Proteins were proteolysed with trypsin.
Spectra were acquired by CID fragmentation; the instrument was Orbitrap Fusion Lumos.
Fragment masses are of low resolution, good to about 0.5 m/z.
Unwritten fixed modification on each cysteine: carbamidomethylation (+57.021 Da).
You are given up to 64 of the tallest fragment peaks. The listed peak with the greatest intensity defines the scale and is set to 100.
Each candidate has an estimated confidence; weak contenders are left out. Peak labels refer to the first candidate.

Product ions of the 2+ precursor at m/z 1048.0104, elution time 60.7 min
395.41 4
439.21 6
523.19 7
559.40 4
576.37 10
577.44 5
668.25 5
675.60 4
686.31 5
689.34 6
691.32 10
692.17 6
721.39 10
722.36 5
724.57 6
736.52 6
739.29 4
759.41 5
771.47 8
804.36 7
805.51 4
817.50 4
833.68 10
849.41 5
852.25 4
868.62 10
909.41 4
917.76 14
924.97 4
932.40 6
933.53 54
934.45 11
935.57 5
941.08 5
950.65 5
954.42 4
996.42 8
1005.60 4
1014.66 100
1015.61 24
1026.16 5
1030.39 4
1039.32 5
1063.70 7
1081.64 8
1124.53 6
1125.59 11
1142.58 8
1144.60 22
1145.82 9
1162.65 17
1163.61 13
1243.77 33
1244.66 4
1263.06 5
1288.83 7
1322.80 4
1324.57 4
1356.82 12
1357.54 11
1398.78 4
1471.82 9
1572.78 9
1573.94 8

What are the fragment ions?
439.21 -> y3 +YEK | 576.37 -> y4 +H | 691.32 -> y5 +D | 804.36 -> y6 +L | 917.76 -> y7 +L | 1014.66 -> y8 +P | 1142.58 -> y9 +Q | 1243.77 -> y10 +T | 1356.82 -> y11 +L | 1471.82 -> y12 +D | 736.52 -> y12++ | 1572.78 -> y13 +T | 868.62 -> y14++ +Y | 523.19 -> b4 | 739.29 -> b6 +TD | 1081.64 -> b9 +LTQ | 559.40 -> y4-NH3 | 1124.53 -> y9-H2O | 1125.59 -> y9-NH3 | 721.39 -> b6-H2O | 1063.70 -> b9-H2O | 1039.32 -> parent-H2O++ | 577.44 -> y4 isotope | 722.36 -> b6-H2O isotope | 805.51 -> y6 isotope | 1015.61 -> y8 isotope | 1244.66 -> y10 isotope | 1573.94 -> y13 isotope

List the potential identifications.
MEVYTDLTQPLLDHYEK (99%)

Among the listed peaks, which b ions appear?
b4, b6 and b9.

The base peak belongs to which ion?
Assignment for m/z 1014.66: y8, i.e. the last 8 residues (PLLDHYEK), charge 1+.

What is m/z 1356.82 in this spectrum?
The ion y11 accounts for m/z 1356.82: the last 11 residues (LTQPLLDHYEK), charge 1+.

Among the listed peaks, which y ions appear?
y3, y4, y5, y6, y7, y8, y9, y10, y11, y12, y13 and y14.